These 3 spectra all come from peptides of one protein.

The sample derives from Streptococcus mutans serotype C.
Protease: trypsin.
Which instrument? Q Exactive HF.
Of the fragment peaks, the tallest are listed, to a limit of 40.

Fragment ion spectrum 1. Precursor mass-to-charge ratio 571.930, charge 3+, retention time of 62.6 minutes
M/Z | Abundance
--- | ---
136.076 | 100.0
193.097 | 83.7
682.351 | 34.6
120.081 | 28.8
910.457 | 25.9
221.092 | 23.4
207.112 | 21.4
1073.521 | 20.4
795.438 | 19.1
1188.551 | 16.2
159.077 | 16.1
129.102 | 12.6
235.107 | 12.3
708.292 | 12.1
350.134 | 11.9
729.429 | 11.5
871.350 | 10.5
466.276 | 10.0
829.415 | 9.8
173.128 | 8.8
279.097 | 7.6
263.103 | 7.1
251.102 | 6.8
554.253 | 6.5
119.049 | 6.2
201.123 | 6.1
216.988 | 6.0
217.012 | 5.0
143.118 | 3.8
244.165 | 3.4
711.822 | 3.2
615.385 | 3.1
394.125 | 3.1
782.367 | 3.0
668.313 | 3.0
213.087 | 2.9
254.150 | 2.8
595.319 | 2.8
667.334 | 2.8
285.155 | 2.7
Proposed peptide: GYASFDYDISEYRK, very strong, 99%
Peak identities: 136.08 (imm Y), 193.10 (a2), 682.35 (y5), 120.08 (imm F), 910.46 (y7), 221.09 (b2), 207.11 (int(YA-CO)), 1073.52 (y8), 795.44 (y6), 1188.55 (y9), 159.08 (int(AS)), 129.10 (y1-H2O), 235.11 (int(YA)), 350.13 (int(SFD)), 466.28 (y3), 173.13 (int(IS-CO)), 279.10 (int(DY)), 263.10 (int(FD)), 251.10 (int(DY-CO)), 201.12 (int(IS)), 711.82 (y11^2+), 394.13 (int(DYD)), 668.31 (y10^2+), 595.32 (y4)

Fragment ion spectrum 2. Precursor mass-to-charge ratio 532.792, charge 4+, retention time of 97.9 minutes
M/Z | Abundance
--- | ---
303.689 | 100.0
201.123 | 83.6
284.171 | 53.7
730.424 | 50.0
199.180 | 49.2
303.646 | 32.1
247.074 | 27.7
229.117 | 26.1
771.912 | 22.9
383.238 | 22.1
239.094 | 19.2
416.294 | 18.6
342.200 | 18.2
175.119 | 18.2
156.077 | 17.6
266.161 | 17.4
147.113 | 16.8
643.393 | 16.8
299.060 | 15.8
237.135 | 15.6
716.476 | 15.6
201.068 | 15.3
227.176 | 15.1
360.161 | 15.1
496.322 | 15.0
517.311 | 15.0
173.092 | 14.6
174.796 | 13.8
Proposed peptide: MDILLNGDKVDALSFIVHK, very strong, 99%
Peak identities: 284.17 (y2), 730.42 (y6), 247.07 (b2), 771.91 (y14^2+), 383.24 (y3), 342.20 (int(DIL)), 266.16 (y2-H2O), 147.11 (y1), 643.39 (y5), 360.16 (b3), 496.32 (y4)

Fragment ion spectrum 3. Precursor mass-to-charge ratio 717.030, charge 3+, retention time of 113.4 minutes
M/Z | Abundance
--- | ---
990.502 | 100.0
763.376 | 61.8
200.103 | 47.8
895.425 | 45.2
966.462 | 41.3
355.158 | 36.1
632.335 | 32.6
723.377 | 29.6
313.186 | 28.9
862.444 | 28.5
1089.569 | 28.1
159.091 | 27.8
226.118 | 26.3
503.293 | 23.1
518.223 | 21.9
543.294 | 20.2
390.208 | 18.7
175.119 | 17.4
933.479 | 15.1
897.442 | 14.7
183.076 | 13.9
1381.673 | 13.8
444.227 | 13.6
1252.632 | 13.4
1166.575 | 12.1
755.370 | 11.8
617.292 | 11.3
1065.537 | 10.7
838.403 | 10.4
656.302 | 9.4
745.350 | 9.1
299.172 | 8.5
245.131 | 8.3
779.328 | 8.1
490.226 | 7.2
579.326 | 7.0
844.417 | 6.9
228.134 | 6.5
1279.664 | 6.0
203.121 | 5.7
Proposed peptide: AQIMVPQEYVGAVMELSQR, very strong, 99%
Peak identities: 990.50 (y9), 763.38 (y6), 200.10 (b2), 355.16 (int(PQE)), 632.34 (y5), 313.19 (b3), 862.44 (y7), 1089.57 (y10), 226.12 (int(PQ)), 503.29 (y4), 518.22 (int(PQEY)), 543.29 (b5), 390.21 (y3), 175.12 (y1), 933.48 (y8), 897.44 (b8), 183.08 (b2-NH3), 1381.67 (y12), 444.23 (b4), 1252.63 (y11), 755.37 (y13^2+), 617.29 (int(PQEYV)), 245.13 (int(IM)), 228.13 (int(VGA))

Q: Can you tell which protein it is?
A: Elongation factor 4 (lepA, Q8DTF3).

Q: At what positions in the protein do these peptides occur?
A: AQIMVPQEYVGAVMELSQR (415-433), GYASFDYDISEYRK (474-487), MDILLNGDKVDALSFIVHK (493-511).

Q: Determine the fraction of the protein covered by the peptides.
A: The covered part amounts to 52 of 611 residues (9%).